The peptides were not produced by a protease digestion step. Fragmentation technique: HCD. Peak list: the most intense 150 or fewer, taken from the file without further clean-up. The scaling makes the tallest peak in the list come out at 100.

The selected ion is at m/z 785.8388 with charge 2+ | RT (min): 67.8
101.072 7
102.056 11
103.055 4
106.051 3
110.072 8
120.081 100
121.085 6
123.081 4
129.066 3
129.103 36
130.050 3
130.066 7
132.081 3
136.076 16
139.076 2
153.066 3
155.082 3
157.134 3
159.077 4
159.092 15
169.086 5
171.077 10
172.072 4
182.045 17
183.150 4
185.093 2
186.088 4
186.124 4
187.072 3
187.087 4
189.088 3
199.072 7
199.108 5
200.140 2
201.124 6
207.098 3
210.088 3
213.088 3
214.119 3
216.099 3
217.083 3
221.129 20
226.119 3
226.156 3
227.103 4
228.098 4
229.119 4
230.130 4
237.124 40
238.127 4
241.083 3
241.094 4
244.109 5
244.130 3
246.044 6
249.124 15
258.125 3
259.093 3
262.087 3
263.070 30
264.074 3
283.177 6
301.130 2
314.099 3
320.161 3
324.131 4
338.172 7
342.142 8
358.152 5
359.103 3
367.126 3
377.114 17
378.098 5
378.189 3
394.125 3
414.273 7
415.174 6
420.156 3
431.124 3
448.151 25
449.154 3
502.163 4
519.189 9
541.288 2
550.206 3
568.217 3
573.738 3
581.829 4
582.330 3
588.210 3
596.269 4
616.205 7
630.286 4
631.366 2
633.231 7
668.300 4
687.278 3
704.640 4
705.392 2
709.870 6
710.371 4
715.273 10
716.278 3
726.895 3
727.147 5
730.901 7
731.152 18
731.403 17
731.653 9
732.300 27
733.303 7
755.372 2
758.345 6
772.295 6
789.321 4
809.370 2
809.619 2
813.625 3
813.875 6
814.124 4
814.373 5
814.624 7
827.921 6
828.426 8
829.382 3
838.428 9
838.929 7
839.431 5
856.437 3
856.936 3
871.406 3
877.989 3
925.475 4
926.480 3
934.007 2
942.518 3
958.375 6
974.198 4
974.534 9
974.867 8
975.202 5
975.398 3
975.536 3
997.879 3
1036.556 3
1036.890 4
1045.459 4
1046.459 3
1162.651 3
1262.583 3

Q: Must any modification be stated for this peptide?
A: Yes, the peptide bears oxidation on M2.

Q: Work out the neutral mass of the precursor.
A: With 1.00728 as the proton mass, (m/z − 1.00728) × 2 = 1569.663 Da.

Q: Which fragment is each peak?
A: 237.124 is y2 +FA, 338.172 is y3 +T, 596.269 is y6 +NGS, 263.070 is b2 +DM[Oxidation], 377.114 is b3 +N, 448.151 is b4 +A, 519.189 is b5 +A, 633.231 is b6 +N, 732.300 is b7 +V, 789.321 is b8 +G, 975.398 is b9 +W, 320.161 is y3-H2O, 199.072 is b2-CH4SO, 359.103 is b3-H2O, 431.124 is b4-NH3, 502.163 is b5-NH3, 616.205 is b6-NH3, 668.300 is b7-CH4SO, 715.273 is b7-NH3, 772.295 is b8-NH3, 958.375 is b9-NH3, 420.156 is a4, 358.152 is internal-GWN, 415.174 is internal-GWNG, 120.081 is F immonium, 159.092 is W immonium, 121.085 is F immonium isotope, 238.127 is y2 isotope, 264.074 is b2 isotope, 449.154 is b4 isotope, 716.278 is b7-NH3 isotope, 733.303 is b7 isotope

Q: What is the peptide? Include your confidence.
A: DM[Oxidation]NAANVGWNGSTFA (99%)

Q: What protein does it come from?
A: Macrophage migration inhibitory factor (Mif, P34884), residues 101 to 115.

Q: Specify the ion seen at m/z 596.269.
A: mz=596.269; ion=y6; description=the last 6 residues (NGSTFA), charge 1+

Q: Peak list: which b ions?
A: b2, b3, b4, b5, b6, b7, b8 and b9.

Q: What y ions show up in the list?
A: y2, y3 and y6.